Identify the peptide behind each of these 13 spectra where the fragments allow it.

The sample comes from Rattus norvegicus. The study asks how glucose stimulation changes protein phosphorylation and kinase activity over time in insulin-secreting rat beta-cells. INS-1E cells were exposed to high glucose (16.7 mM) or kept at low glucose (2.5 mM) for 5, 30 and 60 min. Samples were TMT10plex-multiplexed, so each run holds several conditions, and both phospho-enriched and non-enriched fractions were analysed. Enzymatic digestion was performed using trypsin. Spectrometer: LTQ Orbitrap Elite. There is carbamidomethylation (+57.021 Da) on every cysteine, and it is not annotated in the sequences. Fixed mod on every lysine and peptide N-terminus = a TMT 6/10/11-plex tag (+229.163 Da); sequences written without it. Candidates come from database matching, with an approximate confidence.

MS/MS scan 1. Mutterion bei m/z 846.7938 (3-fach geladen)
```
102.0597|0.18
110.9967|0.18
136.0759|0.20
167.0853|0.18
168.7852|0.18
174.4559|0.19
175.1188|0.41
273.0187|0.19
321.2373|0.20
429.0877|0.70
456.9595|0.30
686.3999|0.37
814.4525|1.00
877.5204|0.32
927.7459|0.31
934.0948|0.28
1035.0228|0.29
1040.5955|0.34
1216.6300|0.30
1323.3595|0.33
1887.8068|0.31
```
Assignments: [(175.1188, "y1 +R"), (877.5204, "y7"), (1040.5955, "y8 +Y"), (686.3999, "b4"), (814.4525, "b6 +AG"), (136.0759, "imm Y")]
Likeliest peptide: DIVEAGLAGDTNLYYLALIER, probability 90%
Intensity explained: 39% | Protein match: THO complex subunit 5 homolog (Thoc5, Q68FX7) | Residues: 537-557 | Organism: Rattus norvegicus

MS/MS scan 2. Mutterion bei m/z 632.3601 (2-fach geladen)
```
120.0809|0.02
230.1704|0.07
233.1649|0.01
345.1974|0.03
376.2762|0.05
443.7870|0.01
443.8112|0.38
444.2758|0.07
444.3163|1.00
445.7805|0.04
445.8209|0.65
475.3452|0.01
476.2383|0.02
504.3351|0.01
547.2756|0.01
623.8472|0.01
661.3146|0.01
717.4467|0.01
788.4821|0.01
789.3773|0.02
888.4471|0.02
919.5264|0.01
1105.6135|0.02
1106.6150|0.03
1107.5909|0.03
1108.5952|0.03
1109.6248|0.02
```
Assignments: [(376.2762, "y1 +K"), (475.3452, "y2 +V"), (717.4467, "y4 +NQ"), (788.4821, "y5 +A"), (919.5264, "y6 +M"), (345.1974, "b1 +D"), (476.2383, "b2 +M"), (547.2756, "b3 +A"), (661.3146, "b4 +N"), (789.3773, "b5 +Q"), (888.4471, "b6 +V"), (623.8472, "precursor-17^2+"), (230.1704, "cleaved tag")]
Likeliest peptide: DMANQVK, probability 90%
Intensity explained: 11% | Protein match: Parkinson disease protein 7 homolog (Park7, O88767) | Residues: 176-182 | Organism: Rattus norvegicus

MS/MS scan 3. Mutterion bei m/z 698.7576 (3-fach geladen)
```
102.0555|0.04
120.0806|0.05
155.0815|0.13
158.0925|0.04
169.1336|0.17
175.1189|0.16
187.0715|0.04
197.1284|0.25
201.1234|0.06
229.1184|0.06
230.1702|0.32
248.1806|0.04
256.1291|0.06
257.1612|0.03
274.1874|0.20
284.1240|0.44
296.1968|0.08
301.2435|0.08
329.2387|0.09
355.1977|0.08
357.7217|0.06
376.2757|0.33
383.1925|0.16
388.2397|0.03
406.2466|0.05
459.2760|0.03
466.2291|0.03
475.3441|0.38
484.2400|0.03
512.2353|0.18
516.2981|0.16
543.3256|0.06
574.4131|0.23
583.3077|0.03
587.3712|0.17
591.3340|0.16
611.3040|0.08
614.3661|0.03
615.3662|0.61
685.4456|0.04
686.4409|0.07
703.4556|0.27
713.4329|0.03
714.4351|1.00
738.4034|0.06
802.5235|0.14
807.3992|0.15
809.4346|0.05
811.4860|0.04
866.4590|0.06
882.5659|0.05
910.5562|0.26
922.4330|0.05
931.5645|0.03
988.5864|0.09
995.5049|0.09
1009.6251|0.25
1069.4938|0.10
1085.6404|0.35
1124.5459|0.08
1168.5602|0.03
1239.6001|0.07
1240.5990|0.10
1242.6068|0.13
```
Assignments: [(376.2757, "y1 +K"), (475.3441, "y2 +V"), (574.4131, "y3 +V"), (703.4556, "y4 +E"), (802.5235, "y5 +V"), (931.5645, "y6 +E"), (988.5864, "y7 +G"), (1085.6404, "y8 +P"), (543.3256, "y8^2+"), (388.2397, "b2 +GT"), (459.2760, "b3 +A"), (516.2981, "b4 +G"), (615.3662, "b5 +V"), (714.4351, "b6 +V"), (811.4860, "b7 +P"), (910.5562, "b8 +V"), (1009.6251, "b9 +V"), (685.4456, "y4-18"), (587.3712, "a5"), (686.4409, "a6"), (882.5659, "a8"), (155.0815, "internal-PG"), (169.1336, "internal-VP-28"), (187.0715, "internal-GE"), (197.1284, "internal-VP"), (201.1234, "internal-EV-28"), (229.1184, "internal-EV"), (284.1240, "internal-PGE"), (296.1968, "internal-VVP"), (383.1925, "internal-VPGE"), (512.2353, "internal-PGEVE"), (611.3040, "internal-PGEVEV"), (102.0555, "imm E"), (230.1702, "cleaved tag")]
Likeliest peptide: GTAGVVPVVPGEVEVVK, probability 99%
Intensity explained: 75% | Protein match: Mitogen-activated protein kinase 3 (Mapk3, P21708) | Residues: 17-33 | Organism: Rattus norvegicus

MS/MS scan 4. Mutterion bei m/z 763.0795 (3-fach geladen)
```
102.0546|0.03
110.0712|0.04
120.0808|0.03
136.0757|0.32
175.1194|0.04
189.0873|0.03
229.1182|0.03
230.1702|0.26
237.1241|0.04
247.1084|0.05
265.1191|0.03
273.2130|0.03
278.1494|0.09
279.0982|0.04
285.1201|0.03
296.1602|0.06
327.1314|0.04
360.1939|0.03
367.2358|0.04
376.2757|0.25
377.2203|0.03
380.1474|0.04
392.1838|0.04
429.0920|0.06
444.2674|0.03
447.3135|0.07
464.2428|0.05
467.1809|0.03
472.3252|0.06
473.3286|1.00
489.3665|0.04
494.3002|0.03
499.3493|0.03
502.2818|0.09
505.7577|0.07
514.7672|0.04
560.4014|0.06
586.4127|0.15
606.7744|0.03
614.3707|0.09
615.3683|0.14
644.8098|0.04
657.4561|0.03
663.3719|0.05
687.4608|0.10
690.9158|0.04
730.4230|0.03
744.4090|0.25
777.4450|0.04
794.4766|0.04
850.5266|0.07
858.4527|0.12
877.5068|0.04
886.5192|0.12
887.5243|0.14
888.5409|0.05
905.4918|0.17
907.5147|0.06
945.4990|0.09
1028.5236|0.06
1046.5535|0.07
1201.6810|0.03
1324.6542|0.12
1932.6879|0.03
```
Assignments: [(376.2757, "y1 +K"), (473.3286, "y2 +P"), (586.4127, "y3 +I"), (687.4608, "y4 +T"), (850.5266, "y5 +Y"), (502.2818, "b3 +ASN"), (615.3683, "b4 +L"), (744.4090, "b5 +E"), (858.4527, "b6 +N"), (1028.5236, "b8-18"), (273.2130, "a1"), (189.0873, "internal-ST"), (229.1182, "internal-DL"), (237.1241, "internal-TY-28"), (247.1084, "internal-TY-18"), (265.1191, "internal-TY"), (279.0982, "internal-YD"), (380.1474, "internal-TYD"), (392.1838, "internal-YDL"), (467.1809, "internal-STYD"), (102.0546, "imm E"), (136.0757, "imm Y"), (230.1702, "cleaved tag")]
Likeliest peptide: ASNLENSTYDLYTIPK, probability 99%
Intensity explained: 58% | Protein match: Coatomer subunit alpha (Copa, G3V6T1) | Residues: 386-401 | Organism: Rattus norvegicus

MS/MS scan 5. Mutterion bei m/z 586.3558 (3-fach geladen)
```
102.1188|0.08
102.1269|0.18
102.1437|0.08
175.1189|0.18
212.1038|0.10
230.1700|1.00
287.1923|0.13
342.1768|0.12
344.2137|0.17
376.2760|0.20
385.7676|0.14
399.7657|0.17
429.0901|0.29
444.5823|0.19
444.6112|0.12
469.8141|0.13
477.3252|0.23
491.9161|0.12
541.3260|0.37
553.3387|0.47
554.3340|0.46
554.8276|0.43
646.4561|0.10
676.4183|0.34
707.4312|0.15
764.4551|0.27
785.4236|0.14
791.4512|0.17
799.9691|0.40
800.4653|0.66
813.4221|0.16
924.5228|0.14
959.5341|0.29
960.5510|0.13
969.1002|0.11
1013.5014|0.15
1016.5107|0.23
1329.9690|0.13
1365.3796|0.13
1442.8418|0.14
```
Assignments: [(376.2760, "y1 +K"), (477.3252, "y2 +T"), (676.4183, "y4 +AQ"), (791.4512, "y5 +D"), (959.5341, "y7 +PA"), (707.4312, "y9^2+ +PK"), (287.1923, "b1 +G"), (344.2137, "b2 +G"), (399.7657, "b4^2+ +PK"), (541.3260, "b7^2+ +PAD"), (230.1700, "cleaved tag")]
Likeliest peptide: GGPKPADAQTK, probability 99%
Intensity explained: 35% | Protein match: Tether containing UBX domain for GLUT4 (Aspscr1, A6HLH6) | Residues: 236-246 | Organism: Rattus norvegicus

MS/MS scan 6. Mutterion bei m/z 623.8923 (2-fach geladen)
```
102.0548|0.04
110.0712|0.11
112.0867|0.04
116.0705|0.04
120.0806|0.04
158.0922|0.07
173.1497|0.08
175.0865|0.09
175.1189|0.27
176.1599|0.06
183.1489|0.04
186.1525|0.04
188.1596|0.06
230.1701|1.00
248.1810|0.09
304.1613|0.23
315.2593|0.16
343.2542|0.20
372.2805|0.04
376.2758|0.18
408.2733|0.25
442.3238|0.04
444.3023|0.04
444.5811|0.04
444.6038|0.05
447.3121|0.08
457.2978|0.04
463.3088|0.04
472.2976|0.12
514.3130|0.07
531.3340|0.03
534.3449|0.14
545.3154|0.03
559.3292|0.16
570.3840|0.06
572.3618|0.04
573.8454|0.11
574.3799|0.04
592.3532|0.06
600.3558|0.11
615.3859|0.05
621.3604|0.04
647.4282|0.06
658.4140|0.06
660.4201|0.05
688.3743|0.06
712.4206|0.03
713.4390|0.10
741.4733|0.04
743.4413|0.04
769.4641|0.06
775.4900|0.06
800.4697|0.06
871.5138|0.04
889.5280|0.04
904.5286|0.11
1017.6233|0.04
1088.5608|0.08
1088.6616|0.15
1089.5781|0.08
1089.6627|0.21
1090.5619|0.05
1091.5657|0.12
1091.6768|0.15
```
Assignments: [(376.2758, "y1 +K"), (447.3121, "y2 +A"), (534.3449, "y3 +S"), (647.4282, "y4 +L"), (775.4900, "y5 +Q"), (904.5286, "y6 +E"), (343.2542, "b1 +L"), (472.2976, "b2 +E"), (600.3558, "b3 +Q"), (713.4390, "b4 +L"), (800.4697, "b5 +S"), (871.5138, "b6 +A"), (315.2593, "a1"), (444.3023, "a2"), (572.3618, "a3"), (102.0548, "imm E"), (230.1701, "cleaved tag")]
Likeliest peptide: LEQLSAK, probability 99%
Intensity explained: 41% | Protein match: 5-cytosine rRNA methyltransferase NSUN4 (Nsun4, D4A099) | Residues: 169-175 | Organism: Rattus norvegicus

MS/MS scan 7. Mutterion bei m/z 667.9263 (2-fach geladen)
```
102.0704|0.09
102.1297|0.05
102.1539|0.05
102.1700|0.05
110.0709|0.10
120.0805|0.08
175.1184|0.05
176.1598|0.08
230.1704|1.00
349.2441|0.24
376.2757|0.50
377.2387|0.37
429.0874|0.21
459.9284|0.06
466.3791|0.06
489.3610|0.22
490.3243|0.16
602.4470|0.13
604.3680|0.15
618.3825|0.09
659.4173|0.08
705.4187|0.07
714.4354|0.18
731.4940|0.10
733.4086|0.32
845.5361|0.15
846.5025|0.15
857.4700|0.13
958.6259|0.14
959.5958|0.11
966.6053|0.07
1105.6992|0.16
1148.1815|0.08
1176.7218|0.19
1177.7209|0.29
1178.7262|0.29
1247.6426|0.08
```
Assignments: [(376.2757, "y1 +K"), (489.3610, "y2 +I"), (602.4470, "y3 +L"), (731.4940, "y4 +E"), (845.5361, "y5 +N"), (958.6259, "y6 +L"), (377.2387, "b1 +F"), (490.3243, "b2 +L"), (604.3680, "b3 +N"), (733.4086, "b4 +E"), (846.5025, "b5 +L"), (349.2441, "a1"), (705.4187, "a4"), (659.4173, "precursor-17^2+"), (120.0805, "imm F"), (230.1704, "cleaved tag")]
Likeliest peptide: FLNELIK, probability 50%; or FLNELLK, probability 50%
I/L variants: identical fragment masses.

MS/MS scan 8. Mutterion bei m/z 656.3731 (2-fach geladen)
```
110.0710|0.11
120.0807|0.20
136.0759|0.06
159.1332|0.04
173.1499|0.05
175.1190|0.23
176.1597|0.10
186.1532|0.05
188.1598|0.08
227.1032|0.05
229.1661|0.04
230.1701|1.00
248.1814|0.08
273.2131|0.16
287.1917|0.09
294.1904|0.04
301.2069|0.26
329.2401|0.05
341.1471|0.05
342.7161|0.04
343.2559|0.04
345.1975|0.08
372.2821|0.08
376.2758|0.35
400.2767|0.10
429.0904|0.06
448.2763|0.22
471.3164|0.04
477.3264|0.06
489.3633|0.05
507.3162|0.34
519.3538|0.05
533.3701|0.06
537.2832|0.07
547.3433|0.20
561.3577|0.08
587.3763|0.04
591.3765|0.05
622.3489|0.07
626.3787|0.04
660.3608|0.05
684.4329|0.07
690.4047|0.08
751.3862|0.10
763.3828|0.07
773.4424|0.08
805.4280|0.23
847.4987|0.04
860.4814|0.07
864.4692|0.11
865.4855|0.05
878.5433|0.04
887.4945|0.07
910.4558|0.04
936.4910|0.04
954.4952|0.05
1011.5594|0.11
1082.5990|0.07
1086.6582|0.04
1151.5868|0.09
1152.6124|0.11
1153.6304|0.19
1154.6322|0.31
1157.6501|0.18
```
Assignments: [(376.2758, "y1 +K"), (507.3162, "y2 +M"), (622.3489, "y3 +D"), (751.3862, "y4 +E"), (864.4692, "y5 +L"), (301.2069, "b1 +A"), (448.2763, "b2 +F"), (561.3577, "b3 +L"), (690.4047, "b4 +E"), (805.4280, "b5 +D"), (273.2131, "a1"), (533.3701, "a3"), (120.0807, "imm F"), (230.1701, "cleaved tag")]
Likeliest peptide: AFLEDMK, probability 99%
Intensity explained: 46%

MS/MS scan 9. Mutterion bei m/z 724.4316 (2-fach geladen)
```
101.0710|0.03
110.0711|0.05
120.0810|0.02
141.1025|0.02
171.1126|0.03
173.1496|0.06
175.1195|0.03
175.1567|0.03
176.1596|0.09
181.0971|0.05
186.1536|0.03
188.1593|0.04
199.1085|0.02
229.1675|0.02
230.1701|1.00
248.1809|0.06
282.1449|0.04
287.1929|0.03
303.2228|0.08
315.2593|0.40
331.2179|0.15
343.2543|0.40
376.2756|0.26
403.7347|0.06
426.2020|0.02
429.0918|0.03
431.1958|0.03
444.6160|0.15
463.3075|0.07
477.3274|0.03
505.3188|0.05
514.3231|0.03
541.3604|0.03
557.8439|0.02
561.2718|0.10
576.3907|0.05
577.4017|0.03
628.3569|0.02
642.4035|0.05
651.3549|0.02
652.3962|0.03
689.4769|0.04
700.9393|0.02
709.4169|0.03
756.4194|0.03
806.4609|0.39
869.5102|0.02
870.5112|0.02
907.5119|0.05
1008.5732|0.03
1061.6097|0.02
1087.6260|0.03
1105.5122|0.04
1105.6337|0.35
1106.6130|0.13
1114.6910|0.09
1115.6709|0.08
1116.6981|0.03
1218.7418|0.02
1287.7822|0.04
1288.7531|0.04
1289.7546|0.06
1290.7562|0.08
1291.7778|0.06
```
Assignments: [(376.2756, "y1 +K"), (505.3188, "y2 +E"), (652.3962, "y3 +F"), (709.4169, "y4 +G"), (806.4609, "y5 +P"), (403.7347, "y5^2+"), (907.5119, "y6 +T"), (343.2543, "b1 +I"), (541.3604, "b3 +PT"), (642.4035, "b4 +T"), (315.2593, "a1"), (431.1958, "internal-PGFE"), (120.0810, "imm F"), (230.1701, "cleaved tag")]
Likeliest peptide: IPTTPGFEK, probability 99%
Intensity explained: 52%

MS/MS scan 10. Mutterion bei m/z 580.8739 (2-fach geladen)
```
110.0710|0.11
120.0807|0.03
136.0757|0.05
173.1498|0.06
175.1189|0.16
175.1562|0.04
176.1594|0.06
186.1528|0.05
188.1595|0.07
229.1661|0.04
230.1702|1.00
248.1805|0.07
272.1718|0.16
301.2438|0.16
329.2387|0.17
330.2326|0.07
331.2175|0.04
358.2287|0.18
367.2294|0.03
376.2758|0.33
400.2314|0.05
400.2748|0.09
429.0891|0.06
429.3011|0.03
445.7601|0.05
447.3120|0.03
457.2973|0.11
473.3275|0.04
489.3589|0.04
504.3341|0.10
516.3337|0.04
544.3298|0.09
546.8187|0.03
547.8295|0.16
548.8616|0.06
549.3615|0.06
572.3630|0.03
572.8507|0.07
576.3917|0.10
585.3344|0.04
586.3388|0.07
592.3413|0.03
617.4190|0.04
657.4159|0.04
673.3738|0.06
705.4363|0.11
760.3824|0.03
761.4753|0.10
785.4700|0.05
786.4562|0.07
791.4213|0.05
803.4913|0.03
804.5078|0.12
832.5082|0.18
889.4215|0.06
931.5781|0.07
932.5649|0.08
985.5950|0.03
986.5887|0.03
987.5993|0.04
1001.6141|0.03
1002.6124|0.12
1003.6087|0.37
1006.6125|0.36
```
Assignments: [(376.2758, "y1 +K"), (504.3341, "y2 +Q"), (617.4190, "y3 +L"), (761.4753, "y5 +GS"), (832.5082, "y6 +A"), (329.2387, "b1 +V"), (400.2748, "b2 +A"), (457.2973, "b3 +G"), (544.3298, "b4 +S"), (657.4159, "b5 +L"), (785.4700, "b6 +Q"), (301.2438, "a1"), (429.3011, "a3"), (516.3337, "a4"), (572.3630, "precursor-17^2+"), (230.1702, "cleaved tag")]
Likeliest peptide: VAGSLQK, probability 99%
Intensity explained: 40%

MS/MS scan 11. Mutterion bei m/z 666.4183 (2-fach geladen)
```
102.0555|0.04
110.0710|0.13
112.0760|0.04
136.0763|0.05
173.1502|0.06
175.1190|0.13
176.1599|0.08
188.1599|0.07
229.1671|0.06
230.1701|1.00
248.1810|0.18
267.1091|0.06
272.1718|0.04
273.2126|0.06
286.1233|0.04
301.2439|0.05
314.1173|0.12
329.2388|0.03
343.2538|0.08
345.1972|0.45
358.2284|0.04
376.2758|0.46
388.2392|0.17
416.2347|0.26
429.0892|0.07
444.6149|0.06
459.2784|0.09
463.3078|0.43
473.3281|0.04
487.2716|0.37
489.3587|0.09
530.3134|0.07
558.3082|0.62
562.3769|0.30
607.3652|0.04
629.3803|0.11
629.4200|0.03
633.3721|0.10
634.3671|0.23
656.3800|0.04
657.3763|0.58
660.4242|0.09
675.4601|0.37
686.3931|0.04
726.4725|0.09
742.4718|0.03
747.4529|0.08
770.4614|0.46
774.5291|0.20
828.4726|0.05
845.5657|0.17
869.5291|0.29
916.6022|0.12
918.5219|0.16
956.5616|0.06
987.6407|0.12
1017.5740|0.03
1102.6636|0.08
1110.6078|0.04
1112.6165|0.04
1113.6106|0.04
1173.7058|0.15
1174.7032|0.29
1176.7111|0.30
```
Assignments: [(376.2758, "y1 +K"), (463.3078, "y2 +S"), (562.3769, "y3 +V"), (675.4601, "y4 +L"), (774.5291, "y5 +V"), (845.5657, "y6 +A"), (916.6022, "y7 +A"), (987.6407, "y8 +A"), (345.1972, "b1 +D"), (416.2347, "b2 +A"), (487.2716, "b3 +A"), (558.3082, "b4 +A"), (657.3763, "b5 +V"), (770.4614, "b6 +L"), (869.5291, "b7 +V"), (956.5616, "b8 +S"), (388.2392, "a2"), (459.2784, "a3"), (530.3134, "a4"), (629.3803, "a5"), (230.1701, "cleaved tag")]
Likeliest peptide: DAAAVLVSK, probability 99%
Intensity explained: 65%

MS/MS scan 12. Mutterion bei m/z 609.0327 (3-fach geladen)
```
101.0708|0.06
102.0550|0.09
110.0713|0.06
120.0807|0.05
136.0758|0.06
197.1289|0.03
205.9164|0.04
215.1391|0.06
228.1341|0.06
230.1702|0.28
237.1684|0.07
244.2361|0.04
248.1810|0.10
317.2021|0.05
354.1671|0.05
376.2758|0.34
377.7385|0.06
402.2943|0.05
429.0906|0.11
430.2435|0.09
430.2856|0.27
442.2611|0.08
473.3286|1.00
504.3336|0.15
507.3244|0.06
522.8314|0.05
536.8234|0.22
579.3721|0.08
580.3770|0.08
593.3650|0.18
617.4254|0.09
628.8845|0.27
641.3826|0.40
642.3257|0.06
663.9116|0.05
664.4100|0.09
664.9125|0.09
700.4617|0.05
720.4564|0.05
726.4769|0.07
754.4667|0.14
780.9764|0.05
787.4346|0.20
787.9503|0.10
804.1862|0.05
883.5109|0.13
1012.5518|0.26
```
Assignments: [(376.2758, "y1 +K"), (473.3286, "y2 +P"), (237.1684, "y2^2+"), (700.4617, "y4 +NI"), (317.2021, "b1 +S"), (430.2856, "b2 +I"), (641.3826, "b4 +PN"), (754.4667, "b5 +L"), (883.5109, "b6 +E"), (1012.5518, "b7 +E"), (402.2943, "a2"), (726.4769, "a5"), (228.1341, "internal-NL"), (102.0550, "imm E"), (230.1702, "cleaved tag")]
Likeliest peptide: SIPNLEELNIPK, probability 99%
Intensity explained: 54%

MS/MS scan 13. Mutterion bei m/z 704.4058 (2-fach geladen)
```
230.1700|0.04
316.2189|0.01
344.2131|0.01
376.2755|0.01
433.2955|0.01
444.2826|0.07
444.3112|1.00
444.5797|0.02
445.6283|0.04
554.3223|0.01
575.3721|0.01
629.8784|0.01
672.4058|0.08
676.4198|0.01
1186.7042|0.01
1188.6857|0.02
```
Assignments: [(376.2755, "y1 +K"), (575.3721, "y4 +AGA"), (676.4198, "y5 +T"), (344.2131, "b1 +N"), (316.2189, "a1"), (672.4058, "precursor-64^2+"), (230.1700, "cleaved tag")]
Likeliest peptide: NM[+15.9949]QLTAGAK, probability 90%
Intensity explained: 13%